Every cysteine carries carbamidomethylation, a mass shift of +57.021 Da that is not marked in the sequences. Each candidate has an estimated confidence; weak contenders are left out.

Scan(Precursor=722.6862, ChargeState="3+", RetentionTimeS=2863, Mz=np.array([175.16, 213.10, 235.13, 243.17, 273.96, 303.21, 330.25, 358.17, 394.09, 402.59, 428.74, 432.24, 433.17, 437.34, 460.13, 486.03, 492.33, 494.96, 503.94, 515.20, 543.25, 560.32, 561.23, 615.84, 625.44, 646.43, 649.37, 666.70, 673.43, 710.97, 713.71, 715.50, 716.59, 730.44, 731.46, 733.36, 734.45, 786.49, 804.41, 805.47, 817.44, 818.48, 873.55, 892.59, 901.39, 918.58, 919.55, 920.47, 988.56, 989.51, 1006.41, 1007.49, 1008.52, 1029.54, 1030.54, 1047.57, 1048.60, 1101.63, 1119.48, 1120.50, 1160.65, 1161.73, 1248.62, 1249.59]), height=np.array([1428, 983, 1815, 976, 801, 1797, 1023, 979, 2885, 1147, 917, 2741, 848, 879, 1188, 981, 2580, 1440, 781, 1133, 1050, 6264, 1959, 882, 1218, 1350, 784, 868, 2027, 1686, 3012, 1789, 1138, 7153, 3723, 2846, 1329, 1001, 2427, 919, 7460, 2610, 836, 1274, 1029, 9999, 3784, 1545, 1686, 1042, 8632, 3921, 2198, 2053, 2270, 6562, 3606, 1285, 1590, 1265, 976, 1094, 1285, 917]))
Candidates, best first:
1) EAEVEDMASRIQEFEAALK, 55%
Fragment ions: 243.17 (y2-NH3); 330.25 (b3); 646.43 (y11 2+); 673.43 (b6); 804.41 (b7); 805.47 (b7 iso1); 918.58 (b16 2+)

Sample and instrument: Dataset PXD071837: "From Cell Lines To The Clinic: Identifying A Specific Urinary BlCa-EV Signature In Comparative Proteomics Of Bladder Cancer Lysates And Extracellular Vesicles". The origin of the sample is Homo sapiens. Protein cleavage by trypsin. Spectra were recorded on Orbitrap Eclipse using HCD fragmentation. MS2 resolution: low (0.5 m/z tolerance).